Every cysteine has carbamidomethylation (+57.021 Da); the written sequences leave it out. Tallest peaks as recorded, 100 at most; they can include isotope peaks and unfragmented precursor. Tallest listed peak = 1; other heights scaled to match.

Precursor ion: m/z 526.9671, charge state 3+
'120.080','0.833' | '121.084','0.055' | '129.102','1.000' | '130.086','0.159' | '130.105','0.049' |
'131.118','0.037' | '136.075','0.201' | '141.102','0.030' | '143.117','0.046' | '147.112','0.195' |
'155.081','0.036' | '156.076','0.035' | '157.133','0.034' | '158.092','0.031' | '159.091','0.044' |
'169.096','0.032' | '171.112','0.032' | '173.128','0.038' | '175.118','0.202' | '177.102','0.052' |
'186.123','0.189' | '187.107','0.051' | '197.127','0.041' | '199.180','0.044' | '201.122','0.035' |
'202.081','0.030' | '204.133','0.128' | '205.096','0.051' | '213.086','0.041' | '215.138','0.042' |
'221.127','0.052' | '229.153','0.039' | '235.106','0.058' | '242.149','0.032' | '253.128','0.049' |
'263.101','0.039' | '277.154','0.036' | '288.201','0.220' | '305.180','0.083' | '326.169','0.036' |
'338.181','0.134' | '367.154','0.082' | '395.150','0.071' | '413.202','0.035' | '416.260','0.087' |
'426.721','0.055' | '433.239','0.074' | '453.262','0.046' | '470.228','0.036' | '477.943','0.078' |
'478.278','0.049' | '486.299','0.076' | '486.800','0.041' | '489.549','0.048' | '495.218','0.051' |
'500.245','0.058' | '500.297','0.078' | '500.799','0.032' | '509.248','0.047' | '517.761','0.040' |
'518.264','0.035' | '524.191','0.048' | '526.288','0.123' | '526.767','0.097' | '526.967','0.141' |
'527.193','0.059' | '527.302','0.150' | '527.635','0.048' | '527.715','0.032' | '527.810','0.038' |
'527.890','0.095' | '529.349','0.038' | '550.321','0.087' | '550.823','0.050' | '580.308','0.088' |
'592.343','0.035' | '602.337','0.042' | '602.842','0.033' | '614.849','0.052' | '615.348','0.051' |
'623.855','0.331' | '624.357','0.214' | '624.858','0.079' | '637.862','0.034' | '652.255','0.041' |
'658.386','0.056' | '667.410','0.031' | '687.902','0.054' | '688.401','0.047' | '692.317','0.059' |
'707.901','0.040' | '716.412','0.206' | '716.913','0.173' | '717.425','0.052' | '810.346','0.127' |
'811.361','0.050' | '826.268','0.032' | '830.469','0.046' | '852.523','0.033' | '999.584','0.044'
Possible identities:
1. FGKFIRIHFGATGK	confident, 99%
Mods: none
Theoretical neutral mass: 1577.8831 Da
Error: -2.3 ppm
Backbone bonds with an ion: 10 of 13
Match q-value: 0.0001
Neutral mass: 1577.879 Da
Order not shown by the fragments: I5-H8
Fragment matches: 147.112 y(1); 204.133 y(2); 305.180 y(3); 433.239 y(5); 580.308 y(6); 550.321 y(10)++; 623.855 y(11)++; 687.902 y(12)++; 716.412 y(13)++; 477.943 y(13)+++; 205.096 b(2); 999.584 b(8); 500.297 b(8)++; 602.337 b(10)++; 637.862 b(11)++; 129.102 y(1)-H2O; 130.086 y(1)-NH3; 186.123 y(2)-H2O; 187.107 y(2)-NH3; 614.849 y(11)-H2O++; 158.092 b(3)-H2O++; 177.102 a(2); 526.967 prec+++; 120.080 immonium F; 121.084 immonium F isotope; 130.105 y(1)-H2O isotope; 478.278 y(13)+++ isotope; 500.799 b(8)++ isotope; 527.302 prec+++ isotope; 527.635 prec+++ 2nd isotope; 550.823 y(10)++ isotope; 602.842 b(10)++ isotope; 615.348 y(11)-H2O++ isotope; 624.357 y(11)++ isotope; 624.858 y(11)++ 2nd isotope; 688.401 y(12)++ isotope; 716.913 y(13)++ isotope

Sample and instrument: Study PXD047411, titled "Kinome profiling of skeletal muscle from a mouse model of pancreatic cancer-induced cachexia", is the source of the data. Taxonomy: Mus musculus. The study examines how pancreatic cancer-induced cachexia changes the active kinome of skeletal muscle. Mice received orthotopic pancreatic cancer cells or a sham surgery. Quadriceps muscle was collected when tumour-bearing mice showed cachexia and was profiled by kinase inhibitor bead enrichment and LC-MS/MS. Cleavage enzyme: trypsin. Instrument: Q Exactive HF, HCD.